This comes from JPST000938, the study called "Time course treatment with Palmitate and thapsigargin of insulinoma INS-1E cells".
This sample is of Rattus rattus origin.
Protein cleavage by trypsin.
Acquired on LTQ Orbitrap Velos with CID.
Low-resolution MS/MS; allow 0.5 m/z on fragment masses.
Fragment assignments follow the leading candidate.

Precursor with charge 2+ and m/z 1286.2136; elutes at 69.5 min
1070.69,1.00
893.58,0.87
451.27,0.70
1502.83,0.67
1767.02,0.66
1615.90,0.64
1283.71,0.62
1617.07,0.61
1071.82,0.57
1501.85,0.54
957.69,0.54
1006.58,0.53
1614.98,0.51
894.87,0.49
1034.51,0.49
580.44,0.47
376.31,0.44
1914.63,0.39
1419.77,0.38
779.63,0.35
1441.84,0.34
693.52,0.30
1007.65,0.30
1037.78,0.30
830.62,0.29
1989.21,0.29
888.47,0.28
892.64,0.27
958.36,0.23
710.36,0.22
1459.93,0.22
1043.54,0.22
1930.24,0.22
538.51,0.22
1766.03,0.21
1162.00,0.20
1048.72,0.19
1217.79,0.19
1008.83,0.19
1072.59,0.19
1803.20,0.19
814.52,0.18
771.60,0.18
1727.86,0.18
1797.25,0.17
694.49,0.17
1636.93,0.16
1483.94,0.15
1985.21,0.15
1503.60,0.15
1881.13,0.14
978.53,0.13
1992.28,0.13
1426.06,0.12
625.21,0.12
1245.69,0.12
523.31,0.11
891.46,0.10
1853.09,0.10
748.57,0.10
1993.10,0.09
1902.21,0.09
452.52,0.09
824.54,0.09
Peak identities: 1070.69 (b7), 451.27 (y1), 1615.90 (y11 isotope), 1071.82 (b7 isotope), 1501.85 (y10), 957.69 (b6), 1614.98 (y11), 580.44 (y2), 376.31 (b1), 693.52 (y3), 1766.03 (b13), 1162.00 (y7), 1048.72 (y6), 814.52 (a5), 771.60 (b4), 694.49 (y3 isotope), 1636.93 (b12), 1483.94 (y10-H2O), 1992.28 (b15), 523.31 (b2), 1993.10 (b15 isotope), 1902.21 (y14), 824.54 (b5-H2O)
Putative peptide: [iTRAQ8plex]-AFM[Oxidation]TADLPNELIELLEK[iTRAQ8plex] (near certain, 99%)
Formula: C102[13C]14H191N25[15N]2O35S
Explained intensity: 39%
Bond coverage: 13 of 16
Source protein: Clathrin heavy chain 1 (Cltc, P11442)
Order not shown by the fragments: A5-D6, P8-E10